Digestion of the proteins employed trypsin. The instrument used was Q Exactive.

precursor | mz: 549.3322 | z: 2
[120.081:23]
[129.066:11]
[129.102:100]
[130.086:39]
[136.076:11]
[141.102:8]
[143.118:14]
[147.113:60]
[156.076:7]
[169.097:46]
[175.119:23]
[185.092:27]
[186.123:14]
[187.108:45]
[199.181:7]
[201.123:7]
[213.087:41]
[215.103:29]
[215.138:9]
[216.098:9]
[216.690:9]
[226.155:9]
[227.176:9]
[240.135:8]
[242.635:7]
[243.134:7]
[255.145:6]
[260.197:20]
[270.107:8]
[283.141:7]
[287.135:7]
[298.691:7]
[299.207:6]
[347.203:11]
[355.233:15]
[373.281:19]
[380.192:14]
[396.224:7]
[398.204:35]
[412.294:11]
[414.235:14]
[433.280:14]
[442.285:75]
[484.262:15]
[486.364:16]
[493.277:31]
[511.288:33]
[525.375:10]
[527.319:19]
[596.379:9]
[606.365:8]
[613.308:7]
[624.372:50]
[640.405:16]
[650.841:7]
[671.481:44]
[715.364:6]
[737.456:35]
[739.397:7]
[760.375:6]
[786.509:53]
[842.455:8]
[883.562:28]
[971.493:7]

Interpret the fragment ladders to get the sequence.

Taking the precursor at m/z 549.3322 with its charge of 2+, we get a neutral mass of 1096.650 Da.

Starting from water plus a proton (19.018), the y series reads from the C-terminus:
y1 147.113: +128.095 = K
y2 260.197: +113.084 = L/I
y3 373.281: +113.084 = L/I
y4 486.364: +113.083 = L/I
y6 671.481: +185.117 = tentatively G + K, order unknown
y7 786.509: +115.028 = D
y8 883.562: +97.053 = P
Gap from the last y ion to MH+: 214.10 = tentatively D + V, order unknown

These singly charged ions give only part of the sequence: <gap 214.10>PD<gap 185.117>LLLK. I and L are not distinguished.

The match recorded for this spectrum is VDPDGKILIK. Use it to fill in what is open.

- VD: calculated 214.095, observed 214.10
- GK: calculated 185.116, observed 185.117
Whole peptide: calculated 1096.649 Da, measured 1096.650.

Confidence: 99%
Explained peaks:
ion	m/z
y1-H2O	129.102
y1-NH3	130.086
y1	147.113
a2	187.108
b2	215.103
y2	260.197
int PDG	270.107
int GKI	299.207
y3	373.281
int PDGK	398.204
int GKIL	412.294
int DGKI	414.235
y8-H2O++	433.280
y8++	442.285
y4	486.364
int PDGKI	511.288
int PDGKIL	624.372
y6	671.481
y7	786.509
y8	883.562